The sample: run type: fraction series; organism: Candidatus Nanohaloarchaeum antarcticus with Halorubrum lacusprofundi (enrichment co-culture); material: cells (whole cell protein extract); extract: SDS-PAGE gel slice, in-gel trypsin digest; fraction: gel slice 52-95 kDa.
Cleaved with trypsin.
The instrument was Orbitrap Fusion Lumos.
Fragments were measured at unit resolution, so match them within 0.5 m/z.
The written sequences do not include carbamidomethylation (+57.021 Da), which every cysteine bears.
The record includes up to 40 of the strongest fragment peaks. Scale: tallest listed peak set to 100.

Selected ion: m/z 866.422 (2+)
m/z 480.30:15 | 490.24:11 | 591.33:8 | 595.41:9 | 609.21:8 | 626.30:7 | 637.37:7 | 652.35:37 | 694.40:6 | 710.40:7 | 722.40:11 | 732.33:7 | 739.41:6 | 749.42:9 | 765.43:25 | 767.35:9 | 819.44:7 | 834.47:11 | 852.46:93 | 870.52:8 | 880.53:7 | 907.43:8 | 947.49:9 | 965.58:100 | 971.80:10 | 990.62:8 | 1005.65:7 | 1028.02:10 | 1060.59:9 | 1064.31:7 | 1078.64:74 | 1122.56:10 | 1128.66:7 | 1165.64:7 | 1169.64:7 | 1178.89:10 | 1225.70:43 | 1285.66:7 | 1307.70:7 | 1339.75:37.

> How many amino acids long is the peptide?
The peptide is 16 residues long.

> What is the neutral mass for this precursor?
M = (m/z − 1.00728) × 2 = 1730.829 Da.

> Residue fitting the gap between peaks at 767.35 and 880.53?
The difference is 113.18, which corresponds to leucine or isoleucine (L/I), residue mass 113.08.

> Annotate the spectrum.
y4 at 480.30 | b5-NH3 at 490.24 | y5 at 595.41 | a6 at 626.30 | b6-NH3 at 637.37 | y6 at 652.35 | a7 at 739.41 | b7-H2O at 749.42 | y7 at 765.43 | b7 at 767.35 | y8-H2O at 834.47 | y8 at 852.46 | b8 at 880.53 | y9-H2O at 947.49 | y9 at 965.58 | y10-H2O at 1060.59 | y10 at 1078.64 | y11 at 1225.70 | y12 at 1339.75

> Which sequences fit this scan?
GDGYNFLLSLGDSFAR
Estimated confidence: secure, 99%

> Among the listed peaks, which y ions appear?
y4, y5, y6, y7, y8, y9, y10, y11 and y12.

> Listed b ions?
b7 and b8.

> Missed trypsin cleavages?
None were missed.

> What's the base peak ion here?
m/z 965.58: y9, the last 9 residues (LSLGDSFAR), charge 1+.